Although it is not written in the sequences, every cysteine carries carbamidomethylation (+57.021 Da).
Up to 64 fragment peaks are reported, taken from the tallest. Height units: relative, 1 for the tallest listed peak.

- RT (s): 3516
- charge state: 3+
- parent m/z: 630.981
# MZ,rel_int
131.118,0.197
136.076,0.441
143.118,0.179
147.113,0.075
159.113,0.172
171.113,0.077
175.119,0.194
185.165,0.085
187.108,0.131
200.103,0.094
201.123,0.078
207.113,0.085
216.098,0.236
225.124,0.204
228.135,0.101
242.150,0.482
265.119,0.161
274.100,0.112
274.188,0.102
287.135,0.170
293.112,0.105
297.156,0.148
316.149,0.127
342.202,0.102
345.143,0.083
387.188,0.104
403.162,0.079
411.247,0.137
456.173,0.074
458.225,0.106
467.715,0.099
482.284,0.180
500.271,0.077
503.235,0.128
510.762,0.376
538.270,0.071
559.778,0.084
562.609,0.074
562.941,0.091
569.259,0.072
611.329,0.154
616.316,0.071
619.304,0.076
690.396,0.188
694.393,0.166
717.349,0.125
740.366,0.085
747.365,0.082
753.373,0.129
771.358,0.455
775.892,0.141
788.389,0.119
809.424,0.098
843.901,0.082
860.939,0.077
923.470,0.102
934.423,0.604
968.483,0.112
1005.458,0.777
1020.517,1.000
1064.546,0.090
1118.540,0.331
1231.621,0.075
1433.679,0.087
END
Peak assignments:
175.119 → y1
274.188 → y2
411.247 → y3
482.284 → y4
611.329 → y5
771.358 → y6
934.423 → y7
467.715 → y7 2+
1005.458 → y8
503.235 → y8 2+
1118.540 → y9
559.778 → y9 2+
1231.621 → y10
616.316 → y10 2+
1433.679 → y12
717.349 → y12 2+
788.389 → y14 2+
187.108 → b2
843.901 → y15-NH3 2+
297.156 → b3-H2O
159.113 → a2
200.103 → QA internal
216.098 → SQ internal
287.135 → SQA internal
316.149 → SDL internal
342.202 → DLL internal
345.143 → AASD internal
387.188 → ASDL internal
136.076 → Y immonium
Peptide call: VSQAASDLLAYCEAHVR with an M+1 precursor [weak] or VSQ(+0.98)AASDLLAYCEAHVR [very weak]
The extra dalton could be deamidation or an isotope peak.
Protein: Guanine nucleotide-binding protein G(I)/G(S)/G(O) subunit gamma-4 (Gng4, P50153); Position in protein: 34-50

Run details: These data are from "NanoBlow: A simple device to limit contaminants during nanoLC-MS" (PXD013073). The origin of the sample is Mus musculus. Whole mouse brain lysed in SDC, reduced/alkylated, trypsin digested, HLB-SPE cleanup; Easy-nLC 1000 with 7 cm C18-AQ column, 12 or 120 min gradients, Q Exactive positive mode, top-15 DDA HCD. Conditions of this sample: material: brain tryptic digest; dose: 100 ng peptide injected. The digest was prepared with trypsin. Mass spectrometer: Q Exactive. Fragmentation method: HCD.